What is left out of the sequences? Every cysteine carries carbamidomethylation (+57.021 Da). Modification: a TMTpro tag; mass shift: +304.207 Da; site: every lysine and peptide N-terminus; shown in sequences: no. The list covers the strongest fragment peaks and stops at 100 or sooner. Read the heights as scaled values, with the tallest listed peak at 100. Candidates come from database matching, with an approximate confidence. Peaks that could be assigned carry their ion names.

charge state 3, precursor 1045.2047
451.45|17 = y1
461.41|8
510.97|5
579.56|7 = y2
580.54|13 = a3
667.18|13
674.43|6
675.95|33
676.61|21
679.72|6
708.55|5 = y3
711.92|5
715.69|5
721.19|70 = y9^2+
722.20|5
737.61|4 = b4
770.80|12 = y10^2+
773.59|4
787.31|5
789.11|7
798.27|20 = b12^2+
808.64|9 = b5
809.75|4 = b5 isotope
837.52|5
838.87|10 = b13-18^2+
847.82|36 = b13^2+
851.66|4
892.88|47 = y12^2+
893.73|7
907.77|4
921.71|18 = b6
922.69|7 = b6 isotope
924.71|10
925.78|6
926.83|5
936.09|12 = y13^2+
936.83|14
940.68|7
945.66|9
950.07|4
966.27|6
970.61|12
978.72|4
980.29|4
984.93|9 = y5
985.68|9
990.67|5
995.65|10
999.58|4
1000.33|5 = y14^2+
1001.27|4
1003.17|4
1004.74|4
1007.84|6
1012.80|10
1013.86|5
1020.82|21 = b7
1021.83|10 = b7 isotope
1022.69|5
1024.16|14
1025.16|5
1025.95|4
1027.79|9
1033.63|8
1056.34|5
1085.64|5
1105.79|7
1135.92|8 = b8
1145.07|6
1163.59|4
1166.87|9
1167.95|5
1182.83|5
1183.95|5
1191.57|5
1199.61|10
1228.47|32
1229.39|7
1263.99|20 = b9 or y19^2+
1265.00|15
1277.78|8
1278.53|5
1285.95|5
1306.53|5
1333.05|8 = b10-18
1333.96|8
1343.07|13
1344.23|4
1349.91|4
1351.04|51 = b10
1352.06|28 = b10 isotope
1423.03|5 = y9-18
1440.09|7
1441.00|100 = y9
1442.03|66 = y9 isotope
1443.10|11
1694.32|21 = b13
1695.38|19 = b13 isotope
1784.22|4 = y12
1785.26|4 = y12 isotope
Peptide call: GVFEAIVDQSPFVPEETM(+15.99)EEQK [0.99]
Error: +3.2 ppm; Matched intensity: 56%; Cleavages seen: 13 of 21; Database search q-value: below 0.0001; Protein match: Ribosomal RNA processing protein 1 homolog B (RRP1B, Q14684); Measured neutral mass: 3132.592 Da; Stretches of unproven order: G1-E4, P11-F12, P14-T17, M18-E19

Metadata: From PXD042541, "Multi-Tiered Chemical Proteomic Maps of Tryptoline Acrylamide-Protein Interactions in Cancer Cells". The sample analysed here came from Homo sapiens. The sample: strain: Ramos; material: cells. Digestion was done with trypsin. The spectra were recorded with CID fragmentation. Low-resolution MS/MS; allow 0.5 m/z on fragment masses.